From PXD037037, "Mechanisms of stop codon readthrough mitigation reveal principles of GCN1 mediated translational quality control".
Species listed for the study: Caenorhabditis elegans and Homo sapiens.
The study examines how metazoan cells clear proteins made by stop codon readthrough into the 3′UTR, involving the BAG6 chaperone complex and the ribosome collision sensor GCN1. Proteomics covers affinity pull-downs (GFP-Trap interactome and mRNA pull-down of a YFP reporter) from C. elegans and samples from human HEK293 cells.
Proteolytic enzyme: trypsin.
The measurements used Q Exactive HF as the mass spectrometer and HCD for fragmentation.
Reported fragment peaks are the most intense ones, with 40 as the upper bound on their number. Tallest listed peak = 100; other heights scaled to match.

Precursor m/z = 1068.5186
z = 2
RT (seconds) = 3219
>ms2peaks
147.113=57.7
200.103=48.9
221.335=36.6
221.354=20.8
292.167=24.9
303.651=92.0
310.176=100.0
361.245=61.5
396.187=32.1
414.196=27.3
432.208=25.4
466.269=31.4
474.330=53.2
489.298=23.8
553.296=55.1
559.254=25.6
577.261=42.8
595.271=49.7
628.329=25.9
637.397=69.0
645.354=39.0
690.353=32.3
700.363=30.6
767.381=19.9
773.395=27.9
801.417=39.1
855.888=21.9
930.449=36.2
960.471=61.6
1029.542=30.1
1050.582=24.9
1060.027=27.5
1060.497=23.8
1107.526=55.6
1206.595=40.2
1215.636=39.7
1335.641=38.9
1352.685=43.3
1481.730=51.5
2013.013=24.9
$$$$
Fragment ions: 147.113 -> y1 +K | 310.176 -> y2 +Y | 466.269 -> y4 +GV | 553.296 -> y5 +S | 700.363 -> y6 +F | 801.417 -> y7 +T | 930.449 -> y8 +E | 1029.542 -> y9 +V | 1215.636 -> y10 +K(cm) | 1352.685 -> y11 +H | 1481.730 -> y12 +E | 200.103 -> b2 +AQ | 1107.526 -> b9 | 1206.595 -> b10 +V | 1335.641 -> b11 +E | 292.167 -> y2-18 | 960.471 -> y16-17(2+) | 855.888 -> b15-17(2+) | 1060.027 -> prec-17(2+)
Likeliest peptide: AQQNNVEHK(cm)VETFSGVYK, 0.75; something else, 0.25
Precursor neutral mass: 2135.023 Da